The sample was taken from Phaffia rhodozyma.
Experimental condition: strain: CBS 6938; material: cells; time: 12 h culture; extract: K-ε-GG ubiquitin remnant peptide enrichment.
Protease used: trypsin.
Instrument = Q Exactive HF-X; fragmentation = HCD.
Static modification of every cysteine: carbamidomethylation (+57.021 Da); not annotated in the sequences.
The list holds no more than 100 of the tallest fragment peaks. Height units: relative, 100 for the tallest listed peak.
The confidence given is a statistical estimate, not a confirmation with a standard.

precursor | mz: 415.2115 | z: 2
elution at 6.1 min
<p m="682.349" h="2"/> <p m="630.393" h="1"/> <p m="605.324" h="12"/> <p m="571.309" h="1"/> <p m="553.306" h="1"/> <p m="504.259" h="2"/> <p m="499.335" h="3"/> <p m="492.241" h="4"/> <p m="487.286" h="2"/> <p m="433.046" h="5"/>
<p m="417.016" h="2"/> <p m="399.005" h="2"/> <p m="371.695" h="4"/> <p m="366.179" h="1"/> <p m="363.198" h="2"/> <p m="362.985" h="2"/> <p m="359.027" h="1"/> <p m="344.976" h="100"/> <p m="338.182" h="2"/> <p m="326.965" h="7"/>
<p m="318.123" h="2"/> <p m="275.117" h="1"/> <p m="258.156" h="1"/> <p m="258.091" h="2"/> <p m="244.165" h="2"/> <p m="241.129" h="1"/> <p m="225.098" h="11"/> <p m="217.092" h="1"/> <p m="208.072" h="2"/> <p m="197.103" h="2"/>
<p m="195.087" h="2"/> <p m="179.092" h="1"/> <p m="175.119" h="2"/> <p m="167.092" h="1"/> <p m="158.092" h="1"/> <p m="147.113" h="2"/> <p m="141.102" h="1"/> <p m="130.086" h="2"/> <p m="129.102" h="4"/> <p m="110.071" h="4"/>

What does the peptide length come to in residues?
It contains 7 residues.

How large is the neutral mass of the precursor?
It comes to 828.408 Da, via (m/z − 1.00728) × 2.

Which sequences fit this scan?
1. SHLESTR, 99%

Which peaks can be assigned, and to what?
175.119 [y1 +R], 363.198 [y3 +ST], 492.241 [y4 +E], 605.324 [y5 +L], 371.695 [y6^2 +H], 225.098 [b2 +SH], 338.182 [b3 +L], 158.092 [y1-17], 258.156 [y2-18], 197.103 [a2], 110.071 [H immonium]

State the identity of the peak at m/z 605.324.
m/z 605.324 corresponds to y5, i.e. the last 5 residues (LESTR), charge 1+.

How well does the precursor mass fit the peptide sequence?
The m/z should be 415.2118 in theory, so the error is -0.6 ppm.

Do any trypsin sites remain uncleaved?
None present.